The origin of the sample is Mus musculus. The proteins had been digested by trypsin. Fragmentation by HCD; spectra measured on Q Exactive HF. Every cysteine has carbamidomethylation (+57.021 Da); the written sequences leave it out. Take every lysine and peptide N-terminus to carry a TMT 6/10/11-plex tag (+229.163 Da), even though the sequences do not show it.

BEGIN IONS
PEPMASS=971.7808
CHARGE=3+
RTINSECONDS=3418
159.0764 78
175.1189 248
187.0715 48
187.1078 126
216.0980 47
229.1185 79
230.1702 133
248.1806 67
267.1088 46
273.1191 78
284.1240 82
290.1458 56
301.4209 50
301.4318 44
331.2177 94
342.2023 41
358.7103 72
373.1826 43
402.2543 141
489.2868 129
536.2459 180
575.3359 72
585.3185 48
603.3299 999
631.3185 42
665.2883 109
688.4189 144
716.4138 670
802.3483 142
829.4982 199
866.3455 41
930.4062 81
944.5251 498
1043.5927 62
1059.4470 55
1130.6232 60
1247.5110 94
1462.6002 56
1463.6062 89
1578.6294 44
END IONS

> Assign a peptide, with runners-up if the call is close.
TASNIIDVSAADSQGMEQHEYM[Oxidation]DR
Certainty: highly likely
Could also be: TASNIIDVSAADSQGM[Oxidation]EQHEYMDR, less likely
The peaks do not settle the modification site.

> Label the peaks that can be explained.
603.3299 is b4, 716.4138 is b5, 944.5251 is b7, 175.1189 is y1, 829.4982 is b6, 536.2459 is y4-CH4SO, 688.4189 is a5, 802.3483 is y6-CH4SO, 402.2543 is b2, 230.1702 is cleaved tag, 489.2868 is b3, 187.1078 is internal-VS, 665.2883 is y5-CH4SO, 1247.5110 is y10-CH4SO, 331.2177 is b1, 1463.6062 is y12-CH4SO M+1, 930.4062 is y7-CH4SO, 229.1185 is internal-ID, 159.0764 is internal-AS, 273.1191 is y2-NH3, 575.3359 is a4, 1043.5927 is b8, 1130.6232 is b9, 1462.6002 is y12-CH4SO, 290.1458 is y2, 1059.4470 is y8-CH4SO, 585.3185 is b4-H2O, 187.0715 is internal-AD, 216.0980 is internal-SQ, 267.1088 is internal-HE, 373.1826 is y3-CH4SO, 342.2023 is internal-IID, 866.3455 is y6